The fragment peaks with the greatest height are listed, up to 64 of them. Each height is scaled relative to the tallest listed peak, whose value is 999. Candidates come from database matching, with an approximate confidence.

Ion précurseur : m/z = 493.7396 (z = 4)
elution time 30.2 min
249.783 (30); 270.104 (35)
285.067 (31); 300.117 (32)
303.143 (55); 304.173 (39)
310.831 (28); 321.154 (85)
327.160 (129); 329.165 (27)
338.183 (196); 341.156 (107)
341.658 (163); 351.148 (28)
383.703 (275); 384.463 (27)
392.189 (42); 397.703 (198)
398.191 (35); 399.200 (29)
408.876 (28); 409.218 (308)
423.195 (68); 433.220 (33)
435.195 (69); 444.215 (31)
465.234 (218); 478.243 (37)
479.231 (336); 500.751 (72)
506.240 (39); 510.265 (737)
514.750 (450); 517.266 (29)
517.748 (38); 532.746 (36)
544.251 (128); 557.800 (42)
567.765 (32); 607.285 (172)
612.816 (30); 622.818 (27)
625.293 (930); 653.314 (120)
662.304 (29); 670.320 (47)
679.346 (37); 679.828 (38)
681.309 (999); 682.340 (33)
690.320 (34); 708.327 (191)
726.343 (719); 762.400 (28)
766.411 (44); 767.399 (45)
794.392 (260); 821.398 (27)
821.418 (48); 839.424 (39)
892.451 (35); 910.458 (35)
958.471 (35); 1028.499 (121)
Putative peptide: [Carbamidomethyl]-HEMPPHIYAITDTAYR (outside chance, 35%) or something unlisted (favoured, 65%)
Peaks accounted for:
321.15	y2-NH3
338.18	y2
392.19	y3-NH3
409.22	y3
510.27	y4
607.29	y5-H2O
625.29	y5
708.33	y6-H2O
726.34	y6
821.42	y7-H2O
839.42	y7
892.45	y8-H2O
910.46	y8

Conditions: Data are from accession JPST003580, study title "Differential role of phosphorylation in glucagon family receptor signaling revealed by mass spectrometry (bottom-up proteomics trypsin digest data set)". This sample is of Homo sapiens origin. Experimental condition: strain: FreeStyle 293-F; material: cells; treatment: glucagon (1-29); dose: 1 µM; time: 10 min. Enzyme used for proteolysis: trypsin.